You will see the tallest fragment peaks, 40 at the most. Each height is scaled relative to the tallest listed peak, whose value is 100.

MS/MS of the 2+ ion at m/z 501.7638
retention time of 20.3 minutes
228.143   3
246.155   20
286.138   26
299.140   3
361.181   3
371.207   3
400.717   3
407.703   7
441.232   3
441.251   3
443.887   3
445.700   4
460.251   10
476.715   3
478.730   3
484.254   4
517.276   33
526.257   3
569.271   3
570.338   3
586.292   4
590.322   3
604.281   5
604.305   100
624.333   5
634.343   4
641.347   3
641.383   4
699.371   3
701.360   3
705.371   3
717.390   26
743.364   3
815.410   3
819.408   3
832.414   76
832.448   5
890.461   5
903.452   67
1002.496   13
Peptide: VADLSGVDAR [almost certain]
Formula: C41H71N13O16; Mass error: -1.1 ppm; Neutral mass: 1001.513 Da; Order taken from the database: A9-R10
Fragment annotation:
y2-H2O	228.143
y2	246.155
b3	286.138
y3	361.181
y8-H2O^2+	407.703
y4	460.251
y5	517.276
y6-H2O	586.292
y6	604.305
b7-H2O	624.333
y7-H2O	699.371
y7	717.390
y8	832.414
y9	903.452

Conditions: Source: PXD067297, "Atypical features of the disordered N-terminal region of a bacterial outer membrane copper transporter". Sample source (organism): Caulobacter vibrioides NA1000. Sample conditions: strain: NA1000; medium: PYE. The proteins were cleaved with trypsin. Acquisition was done on timsTOF Pro.